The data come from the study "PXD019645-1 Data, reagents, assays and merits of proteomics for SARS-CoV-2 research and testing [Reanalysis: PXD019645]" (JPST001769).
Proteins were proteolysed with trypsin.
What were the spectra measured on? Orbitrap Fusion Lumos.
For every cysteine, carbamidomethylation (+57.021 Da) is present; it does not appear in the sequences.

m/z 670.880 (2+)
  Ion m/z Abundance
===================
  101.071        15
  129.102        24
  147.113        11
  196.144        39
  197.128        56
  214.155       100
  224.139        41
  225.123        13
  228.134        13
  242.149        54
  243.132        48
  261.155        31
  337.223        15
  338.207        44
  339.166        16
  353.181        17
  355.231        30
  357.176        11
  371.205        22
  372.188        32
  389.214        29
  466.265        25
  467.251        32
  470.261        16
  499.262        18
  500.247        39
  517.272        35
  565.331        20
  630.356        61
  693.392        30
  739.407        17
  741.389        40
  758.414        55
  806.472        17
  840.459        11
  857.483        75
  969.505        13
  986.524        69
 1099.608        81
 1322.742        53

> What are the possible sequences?
QLLEVQLQQNK - secure

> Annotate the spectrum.
214.155	a2
1099.608	y9
857.483	y7
986.524	y8
630.356	y5
758.414	y6
242.149	b2
243.132	int(LE)
338.207	b3-NH3
224.139	b2-H2O
741.389	y6-NH3
500.247	y4-NH3
517.272	y4
372.188	y3-NH3
467.251	b4-NH3
261.155	y2
355.231	b3
693.392	b6-H2O
389.214	y3
466.265	b4-H2O
129.102	y1-H2O
371.205	y3-H2O
565.331	b5-H2O
499.262	y4-H2O
806.472	b7-H2O
339.166	int(EVQ-H2O)
470.261	int(LEVQ)
101.071	a1
337.223	b3-H2O
969.505	y8-NH3
228.134	int(VQ)
225.123	b2-NH3
840.459	y7-NH3
147.113	y1
357.176	int(EVQ)

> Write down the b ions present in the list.
b2 and b3.

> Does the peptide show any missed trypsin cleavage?
Zero.